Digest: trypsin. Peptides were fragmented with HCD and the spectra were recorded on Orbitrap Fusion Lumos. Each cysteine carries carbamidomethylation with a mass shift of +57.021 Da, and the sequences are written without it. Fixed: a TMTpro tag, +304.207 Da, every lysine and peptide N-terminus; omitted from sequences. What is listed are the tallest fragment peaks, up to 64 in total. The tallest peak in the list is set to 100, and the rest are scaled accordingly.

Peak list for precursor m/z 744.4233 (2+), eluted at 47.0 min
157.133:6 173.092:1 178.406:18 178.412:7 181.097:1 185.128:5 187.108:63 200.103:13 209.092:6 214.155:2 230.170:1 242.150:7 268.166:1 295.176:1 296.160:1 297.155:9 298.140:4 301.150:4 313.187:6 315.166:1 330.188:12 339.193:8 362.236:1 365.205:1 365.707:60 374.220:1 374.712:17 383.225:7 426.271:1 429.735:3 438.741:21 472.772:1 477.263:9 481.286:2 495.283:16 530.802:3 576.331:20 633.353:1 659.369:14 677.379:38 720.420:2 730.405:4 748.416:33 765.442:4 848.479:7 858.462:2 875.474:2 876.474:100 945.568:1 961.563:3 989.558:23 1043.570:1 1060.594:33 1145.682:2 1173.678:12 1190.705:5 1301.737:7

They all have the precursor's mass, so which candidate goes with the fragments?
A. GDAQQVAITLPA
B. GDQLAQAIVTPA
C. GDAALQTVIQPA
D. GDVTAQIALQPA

GDVTAQIALQPA, candidate D.

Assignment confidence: 99%
Labelled peaks: 187.108: y2; 315.166: y3; 362.236: b1; 477.263: b2; 576.331: b3; 677.379: b4; 748.416: b5; 876.474: b6; 989.558: b7; 1060.594: b8; 1173.678: b9; 1301.737: b10; 297.155: y3-H2O; 298.140: y3-NH3; 659.369: b4-H2O; 730.405: b5-H2O; 858.462: b6-H2O; 1043.570: b8-NH3; 720.420: a5; 848.479: a6; 961.563: a7; 1145.682: a9; 157.133: internal IA-CO; 173.092: internal TA; 185.128: internal IA; 200.103: internal AQ; 214.155: internal QI-CO; 242.150: internal QI; 301.150: internal TAQ; 313.187: internal AQI; 426.271: internal QIAL